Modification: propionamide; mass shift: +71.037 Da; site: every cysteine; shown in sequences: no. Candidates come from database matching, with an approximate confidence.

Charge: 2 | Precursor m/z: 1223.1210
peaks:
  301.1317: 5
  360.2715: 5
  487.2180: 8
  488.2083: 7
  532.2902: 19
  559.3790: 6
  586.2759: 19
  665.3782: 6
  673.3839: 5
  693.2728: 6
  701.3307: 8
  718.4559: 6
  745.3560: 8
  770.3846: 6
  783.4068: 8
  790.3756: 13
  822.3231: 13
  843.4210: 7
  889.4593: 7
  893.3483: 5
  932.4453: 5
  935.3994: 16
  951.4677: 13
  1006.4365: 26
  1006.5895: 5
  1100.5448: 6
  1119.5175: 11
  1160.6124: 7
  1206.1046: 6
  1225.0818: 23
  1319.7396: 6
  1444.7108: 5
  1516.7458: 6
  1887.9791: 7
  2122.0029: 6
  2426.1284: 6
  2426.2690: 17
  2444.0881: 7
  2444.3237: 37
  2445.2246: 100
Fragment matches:
| m/z | ion |
|---|---|
| 559.38 | y5 |
| 1160.61 | y11 |
| 301.13 | b2 |
| 487.22 | b3 |
| 586.28 | b4 |
| 843.42 | b7 |
| 2445.22 | prec |
Putative peptide: NWWVASVDVVENEEASASIIVK
Probability correct: 90%
PTMs: none
Calculated mass: 2444.2224 Da
Protein: Dihydropteridine reductase (QDPR, P09417)
Species: Homo sapiens
Measured neutral mass: 2444.227 Da
Order not shown by the fragments: N1-W2, A5-V7, D8-E11, N12-A17, S18-K22

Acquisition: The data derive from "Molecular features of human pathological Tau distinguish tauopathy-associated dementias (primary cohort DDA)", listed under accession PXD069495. Sample: Homo sapiens. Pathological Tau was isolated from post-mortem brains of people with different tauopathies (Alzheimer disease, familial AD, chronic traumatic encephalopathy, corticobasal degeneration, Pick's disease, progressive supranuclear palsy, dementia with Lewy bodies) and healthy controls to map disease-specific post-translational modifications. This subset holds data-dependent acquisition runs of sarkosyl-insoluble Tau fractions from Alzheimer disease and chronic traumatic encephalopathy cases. Experimental condition: material: cerebral cortex; clinical group: chronic traumatic encephalopathy; extract: sarkosyl-insoluble fraction. enzyme=trypsin. Measured on timsTOF Pro.